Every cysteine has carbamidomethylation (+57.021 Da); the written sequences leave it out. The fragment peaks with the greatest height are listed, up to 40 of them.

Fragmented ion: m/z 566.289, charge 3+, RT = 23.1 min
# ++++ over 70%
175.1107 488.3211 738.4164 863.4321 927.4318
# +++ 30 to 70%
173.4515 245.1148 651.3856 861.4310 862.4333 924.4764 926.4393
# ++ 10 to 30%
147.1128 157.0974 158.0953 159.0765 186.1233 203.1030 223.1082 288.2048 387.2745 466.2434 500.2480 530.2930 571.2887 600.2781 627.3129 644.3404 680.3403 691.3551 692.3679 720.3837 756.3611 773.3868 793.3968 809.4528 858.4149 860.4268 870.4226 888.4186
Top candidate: KLSSNNEN[Deamidated]ASYTVLR
Estimated confidence: 0.99
Elemental formula: C71H117N21O27
Calculated monoisotopic mass: 1695.8428 Da
Matched intensity: 37%
Cleavages seen: 9 of 14
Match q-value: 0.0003
Measured neutral mass: 1695.845 Da
Annotation: 288.2048 y2+ | 387.2745 y3+ | 488.3211 y4+ | 651.3856 y5+ | 738.4164 y6+ | 809.4528 y7+ | 924.4764 y8+ | 530.2930 b5+ | 644.3404 b6+ | 773.3868 b7+ | 888.4186 b8+ | 158.0953 y1-NH3+ | 627.3129 b6-NH3+ | 756.3611 b7-NH3+

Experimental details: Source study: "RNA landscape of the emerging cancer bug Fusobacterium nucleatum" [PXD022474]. The analysed material came from Fusobacterium nucleatum subsp. nucleatum ATCC 23726. Sample conditions: strain: ATCC 23726. The digesting enzyme was trypsin. The peptide ions were fragmented by HCD; the mass spectrometer was Orbitrap Fusion.